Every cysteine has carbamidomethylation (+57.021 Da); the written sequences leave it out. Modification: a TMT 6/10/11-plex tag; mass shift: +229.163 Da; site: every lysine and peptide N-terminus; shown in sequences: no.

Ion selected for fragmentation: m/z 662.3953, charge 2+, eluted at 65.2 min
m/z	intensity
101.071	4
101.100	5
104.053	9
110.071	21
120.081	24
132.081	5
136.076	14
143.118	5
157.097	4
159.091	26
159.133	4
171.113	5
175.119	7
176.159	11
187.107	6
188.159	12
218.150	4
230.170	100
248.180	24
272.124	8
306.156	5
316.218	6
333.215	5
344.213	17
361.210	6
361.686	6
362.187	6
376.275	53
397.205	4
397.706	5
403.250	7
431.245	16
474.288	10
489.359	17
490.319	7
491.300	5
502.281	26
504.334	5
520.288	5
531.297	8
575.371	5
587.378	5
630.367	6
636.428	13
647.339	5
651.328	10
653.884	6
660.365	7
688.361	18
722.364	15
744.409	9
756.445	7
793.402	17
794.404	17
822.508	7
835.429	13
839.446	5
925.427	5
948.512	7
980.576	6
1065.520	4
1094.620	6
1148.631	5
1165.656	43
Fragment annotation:
376.275: y(1)
489.359: y(2)
636.428: y(3)
822.508: y(4)
980.576: y(6)
344.213: b(1)
431.245: b(2)
502.281: b(3)
688.361: b(4)
835.429: b(5)
948.512: b(6)
316.218: a(1)
403.250: a(2)
474.288: a(3)
660.365: a(4)
653.884: prec-17^2+
120.081: F immonium
159.091: W immonium
230.170: tag ion
Top hit: NSAWFLK (confidence 99%)
Mods: only the fixed ones; Chemical formula: C58[13C]8H100N12[15N]2O14; Calculated monoisotopic mass: 1322.7753 Da; Intensity explained: 50%; Bond coverage: 6 of 6; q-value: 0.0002; Source protein: Dehydrogenase/reductase 12-like a (dhrs12la, I3KBE8); Position in protein: 36-42; Protein's organism: Oreochromis niloticus; Residues the ladder does not order: none

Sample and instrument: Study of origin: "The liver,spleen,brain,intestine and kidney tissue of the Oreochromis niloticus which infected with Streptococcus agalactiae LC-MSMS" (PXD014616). Sampled organism(s): Oreochromis niloticus niloticus. The sample: fraction: 10. Digestion protease: trypsin. Acquisition details: instrument Q Exactive, fragmentation HCD.